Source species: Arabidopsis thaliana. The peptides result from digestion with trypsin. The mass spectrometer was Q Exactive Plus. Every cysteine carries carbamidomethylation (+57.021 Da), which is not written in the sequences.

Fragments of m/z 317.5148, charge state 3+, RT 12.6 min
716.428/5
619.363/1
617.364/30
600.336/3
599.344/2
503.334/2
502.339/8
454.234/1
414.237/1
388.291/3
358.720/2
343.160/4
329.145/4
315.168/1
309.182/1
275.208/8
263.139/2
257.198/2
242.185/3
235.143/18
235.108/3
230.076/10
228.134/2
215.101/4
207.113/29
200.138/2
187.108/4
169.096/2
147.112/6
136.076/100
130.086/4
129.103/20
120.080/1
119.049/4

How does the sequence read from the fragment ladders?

Precursor (3+) at m/z 317.5148: neutral mass 949.523 Da.

y ladder from the C-terminus, baseline water + proton = 19.018:
y1 147.112: +128.094 = K
y2 275.208: +128.096 = K
y3 388.291: +113.083 = L/I
y4 502.339: +114.048 = N
y5 617.364: +115.025 = D
y6 716.428: +99.064 = V
What remains between the final y ion and the whole peptide (MH+)? 234.10 = a mass that would fit A + Y, or F + S, or H + P

So far the sequence reads {234.10}VDNLKK, with masses in place of the unread parts. Mass does not tell L from I, so L stands for either.

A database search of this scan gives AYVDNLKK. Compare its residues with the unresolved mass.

234.10 = AY (calculated 234.100)
Whole peptide: calculated 949.523 Da, measured 949.523.

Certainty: 0.99
Peak assignments:
imm. Y: 136.076
y5: 617.364
a2: 207.113
y1-H2O: 129.103
int YV-CO: 235.143
int DN: 230.076
y4: 502.339
y2: 275.208
y1: 147.112
y6: 716.428
int VDN: 329.145
y1-NH3: 130.086
int VD-CO: 187.108
int VD: 215.101
int DNL: 343.160
y3: 388.291
int LK: 242.185
y5-NH3: 600.336
b2: 235.108
y2-H2O: 257.198
y6++: 358.720
y5-H2O: 599.344
int NL: 228.134
int NL-CO: 200.138
int YV: 263.139
y5++: 309.182